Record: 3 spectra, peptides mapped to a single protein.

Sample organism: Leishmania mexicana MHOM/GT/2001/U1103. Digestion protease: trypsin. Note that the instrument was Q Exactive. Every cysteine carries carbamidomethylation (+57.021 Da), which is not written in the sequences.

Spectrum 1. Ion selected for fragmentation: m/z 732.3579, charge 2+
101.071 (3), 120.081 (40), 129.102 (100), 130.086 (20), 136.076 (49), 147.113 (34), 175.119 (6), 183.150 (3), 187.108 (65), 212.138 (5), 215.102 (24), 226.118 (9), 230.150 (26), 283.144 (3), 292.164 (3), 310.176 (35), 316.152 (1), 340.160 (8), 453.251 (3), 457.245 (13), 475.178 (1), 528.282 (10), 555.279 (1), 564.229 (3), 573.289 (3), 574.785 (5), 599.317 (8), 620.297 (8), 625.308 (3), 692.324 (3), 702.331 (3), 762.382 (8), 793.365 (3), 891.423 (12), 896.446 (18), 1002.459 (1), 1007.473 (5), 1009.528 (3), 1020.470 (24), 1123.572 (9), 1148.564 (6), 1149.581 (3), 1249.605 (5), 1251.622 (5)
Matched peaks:
- 147.113: y1
- 310.176: y2
- 457.245: y3
- 528.282: y4
- 599.317: y5
- 762.382: y6
- 891.423: y7
- 1020.470: y8
- 1148.564: y9
- 574.785: y9++
- 1249.605: y10
- 625.308: y10++
- 215.102: b2
- 316.152: b3
- 573.289: b5
- 702.331: b6
- 1007.473: b9
- 129.102: y1-H2O
- 130.086: y1-NH3
- 292.164: y2-H2O
- 1002.459: y8-H2O
- 555.279: b5-H2O
- 187.108: a2
- 212.138: TK-H2O internal
- 230.150: TK internal
- 120.081: immonium F
- 136.076: immonium Y
Peptide: DVTKEEYAAFYK (prob. 99%)

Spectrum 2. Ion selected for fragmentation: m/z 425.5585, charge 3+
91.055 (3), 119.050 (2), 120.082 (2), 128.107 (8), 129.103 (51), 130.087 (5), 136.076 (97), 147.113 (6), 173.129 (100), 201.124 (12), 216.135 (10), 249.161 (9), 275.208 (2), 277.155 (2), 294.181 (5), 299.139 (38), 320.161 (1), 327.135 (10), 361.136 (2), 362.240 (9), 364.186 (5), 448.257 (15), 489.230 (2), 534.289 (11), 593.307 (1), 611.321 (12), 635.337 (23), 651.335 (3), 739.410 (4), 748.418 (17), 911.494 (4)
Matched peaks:
- 147.113: y1
- 275.208: y2
- 362.240: y3
- 534.289: y5
- 635.337: y6
- 748.418: y7
- 201.124: b2
- 364.186: b3
- 129.103: y1-H2O
- 130.087: y1-NH3
- 173.129: a2
- 216.135: SK internal
- 249.161: IY-CO internal
- 277.155: IY internal
- 299.139: YY-CO internal
- 327.135: YY internal
- 361.136: TGDS internal
- 136.076: immonium Y
Peptide: SIYYITGDSKK (prob. 99%)

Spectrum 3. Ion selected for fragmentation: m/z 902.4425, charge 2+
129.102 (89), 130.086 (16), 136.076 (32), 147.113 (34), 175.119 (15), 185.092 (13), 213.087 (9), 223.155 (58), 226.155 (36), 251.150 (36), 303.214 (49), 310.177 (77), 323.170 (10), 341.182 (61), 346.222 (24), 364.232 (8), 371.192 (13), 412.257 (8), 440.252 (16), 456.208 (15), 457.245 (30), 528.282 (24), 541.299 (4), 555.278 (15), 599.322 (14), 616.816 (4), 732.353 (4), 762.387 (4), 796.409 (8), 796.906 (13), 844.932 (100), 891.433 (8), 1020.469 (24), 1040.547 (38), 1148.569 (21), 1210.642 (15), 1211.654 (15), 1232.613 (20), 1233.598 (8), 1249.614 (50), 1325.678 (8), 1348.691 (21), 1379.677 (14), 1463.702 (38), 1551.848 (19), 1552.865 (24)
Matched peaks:
- 147.113: y1
- 310.177: y2
- 457.245: y3
- 528.282: y4
- 599.322: y5
- 762.387: y6
- 891.433: y7
- 1020.469: y8
- 1148.569: y9
- 1249.614: y10
- 1348.691: y11
- 1463.702: y12
- 732.353: y12++
- 796.409: y13++
- 844.932: y14++
- 213.087: b2
- 341.182: b3
- 456.208: b4
- 555.278: b5
- 129.102: y1-H2O
- 130.086: y1-NH3
- 323.170: b3-H2O
- 185.092: a2
- 226.155: PK internal
- 440.252: PKDV internal
- 541.299: PKDVT internal
- 136.076: immonium Y
- 796.906: y13++ isotope
Peptide: DPKDVTKEEYAAFYK (prob. 99%)

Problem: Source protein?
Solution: Heat shock protein 83-1 (LMXM_32_0312, E9B3L2).

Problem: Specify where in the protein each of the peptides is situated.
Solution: DPKDVTKEEYAAFYK (272-286), DVTKEEYAAFYK (275-286), SIYYITGDSKK (462-472).

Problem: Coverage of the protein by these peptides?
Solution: The protein has 701 residues and they cover 26 of them (4%).